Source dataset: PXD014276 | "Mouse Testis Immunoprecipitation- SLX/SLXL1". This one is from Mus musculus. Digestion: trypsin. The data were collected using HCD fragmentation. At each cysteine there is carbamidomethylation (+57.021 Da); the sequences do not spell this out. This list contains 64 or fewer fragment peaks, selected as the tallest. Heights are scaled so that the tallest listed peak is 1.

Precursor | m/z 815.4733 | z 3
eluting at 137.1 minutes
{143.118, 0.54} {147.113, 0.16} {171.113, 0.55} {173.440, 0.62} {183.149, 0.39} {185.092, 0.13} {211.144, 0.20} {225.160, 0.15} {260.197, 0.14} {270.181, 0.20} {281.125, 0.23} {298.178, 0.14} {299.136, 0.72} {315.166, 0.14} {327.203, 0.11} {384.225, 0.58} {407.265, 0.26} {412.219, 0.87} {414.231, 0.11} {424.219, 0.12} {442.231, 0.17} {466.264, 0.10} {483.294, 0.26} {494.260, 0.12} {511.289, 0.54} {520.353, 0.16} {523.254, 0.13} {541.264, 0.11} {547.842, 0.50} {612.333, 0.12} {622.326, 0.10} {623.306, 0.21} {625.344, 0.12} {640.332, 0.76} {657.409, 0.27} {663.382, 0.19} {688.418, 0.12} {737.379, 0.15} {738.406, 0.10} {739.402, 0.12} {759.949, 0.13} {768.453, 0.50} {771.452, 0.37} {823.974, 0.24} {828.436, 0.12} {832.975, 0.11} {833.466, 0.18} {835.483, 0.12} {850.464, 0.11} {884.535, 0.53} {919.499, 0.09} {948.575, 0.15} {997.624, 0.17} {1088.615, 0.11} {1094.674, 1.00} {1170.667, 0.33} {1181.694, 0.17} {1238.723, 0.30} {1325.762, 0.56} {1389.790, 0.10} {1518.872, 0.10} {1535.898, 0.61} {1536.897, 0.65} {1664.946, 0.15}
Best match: GLVPSNLVEPISGSPILNHLFLK (99%)
Modifications: none
Theoretical neutral mass: 2443.3839 Da
Bond coverage: 16 of 22
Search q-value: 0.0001
Source protein: RIMS-binding protein 3 (Rimbp3, Q3V0F0)
Protein positions: 877-899
Neutral mass: 2443.398 Da
Order not shown by the fragments: G1-L2, P4-V8, P10-I11
Fragment assignments: 1094.67 is y9, 412.22 is internal-PSNL, 640.33 is internal-PSNLVE, 299.14 is internal-PSN, 1536.90 is y14 isotope, 1535.90 is y14, 1325.76 is y12, 171.11 is b2, 143.12 is a2, 511.29 is internal-PSNLV, 884.54 is y7, 547.84 is y9++, 768.45 is y14++, 183.15 is internal-PI-CO, 771.45 is y6, 1238.72 is y11, 657.41 is y5, 407.27 is y3, 823.97 is y15-H2O++, 281.13 is internal-PSN-H2O, 270.18 is b3, 211.14 is internal-PI, 663.38 is y12++, 1181.69 is y10, 442.23 is internal-PISGS, 997.62 is y8, 147.11 is y1, 520.35 is y4, 1664.95 is y15, 298.18 is internal-PIS, 260.20 is y2, 315.17 is internal-SNL, 185.09 is internal-PS, 688.42 is internal-PILNHL, 327.20 is internal-NLV, 832.98 is y15++, 1518.87 is y14-NH3